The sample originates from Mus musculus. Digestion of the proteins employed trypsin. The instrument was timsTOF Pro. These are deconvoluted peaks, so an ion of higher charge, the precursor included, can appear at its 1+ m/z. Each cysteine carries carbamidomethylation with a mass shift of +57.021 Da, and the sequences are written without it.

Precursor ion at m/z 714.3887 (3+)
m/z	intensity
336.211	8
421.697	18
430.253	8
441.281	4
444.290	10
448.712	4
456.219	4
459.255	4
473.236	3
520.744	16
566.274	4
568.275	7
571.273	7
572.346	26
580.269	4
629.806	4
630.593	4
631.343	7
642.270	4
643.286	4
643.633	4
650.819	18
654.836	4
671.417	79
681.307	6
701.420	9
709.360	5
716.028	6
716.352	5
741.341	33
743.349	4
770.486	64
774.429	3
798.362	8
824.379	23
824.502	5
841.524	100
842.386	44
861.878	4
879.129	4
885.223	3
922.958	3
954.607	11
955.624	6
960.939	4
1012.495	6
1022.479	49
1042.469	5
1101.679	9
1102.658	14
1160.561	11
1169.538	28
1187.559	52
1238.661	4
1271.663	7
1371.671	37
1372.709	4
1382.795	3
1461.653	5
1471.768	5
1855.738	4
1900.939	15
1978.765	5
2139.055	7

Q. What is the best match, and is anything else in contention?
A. HHHTEVTPTFIAVVQAVVR [0.99]

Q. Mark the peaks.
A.
336.211 y6^2
421.697 b7^2
444.290 y4
459.255 internal-PTFI
520.744 b9^2
572.346 y5
642.270 b5
650.819 b11^2
671.417 y6
741.341 b6
770.486 y7
824.379 b7-H2O
824.502 y8-NH3
841.524 y8
842.386 b7
954.607 y9
1022.479 b9-H2O
1101.679 y10
1169.538 b10-H2O
1187.559 b10
1371.671 b12
1382.795 y13-H2O

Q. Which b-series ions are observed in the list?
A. b5, b6, b7, b9, b10, b11 and b12.

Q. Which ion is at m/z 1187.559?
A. m/z 1187.559: b10, the first 10 residues (HHHTEVTPTF), charge 1+.